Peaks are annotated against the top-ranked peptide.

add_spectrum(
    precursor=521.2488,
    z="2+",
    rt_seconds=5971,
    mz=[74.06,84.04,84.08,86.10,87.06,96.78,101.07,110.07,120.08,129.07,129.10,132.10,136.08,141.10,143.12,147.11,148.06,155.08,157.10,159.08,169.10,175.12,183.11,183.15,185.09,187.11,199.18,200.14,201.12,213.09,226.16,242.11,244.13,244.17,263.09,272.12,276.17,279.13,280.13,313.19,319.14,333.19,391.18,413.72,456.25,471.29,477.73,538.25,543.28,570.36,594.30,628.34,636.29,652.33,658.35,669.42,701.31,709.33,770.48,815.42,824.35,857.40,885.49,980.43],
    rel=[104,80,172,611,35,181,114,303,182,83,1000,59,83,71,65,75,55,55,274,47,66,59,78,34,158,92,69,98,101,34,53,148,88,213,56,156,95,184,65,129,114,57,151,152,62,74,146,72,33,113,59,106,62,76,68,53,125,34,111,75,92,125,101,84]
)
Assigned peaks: 148.06: y1 | 263.09: y2 | 391.18: y3 | 538.25: y4 | 701.31: y5 | 857.40: y7 | 477.73: y8++ | 185.09: b2 | 242.11: b3 | 157.10: a2 | 84.04: immonium E-H2O | 84.08: immonium K-NH3 | 120.08: immonium F | 136.08: immonium Y
Proposed peptide: SPGVYFKDE
Confidence in the match: almost certain
Molecular formula: C48H68N10O16
Monoisotopic mass: 1040.4815 Da
Precursor mass error: +1.5 ppm
Bond coverage: 8 of 8
Measured neutral mass: 1040.483 Da

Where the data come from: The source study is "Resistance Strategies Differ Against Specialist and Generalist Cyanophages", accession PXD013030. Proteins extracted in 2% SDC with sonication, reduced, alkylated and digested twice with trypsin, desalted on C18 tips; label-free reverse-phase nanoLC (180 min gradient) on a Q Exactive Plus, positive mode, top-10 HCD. Recorded for this sample: organism: Synechococcus; treatment: cyanophage infection. Protease for the digest: trypsin. The experiment used HCD for fragmentation.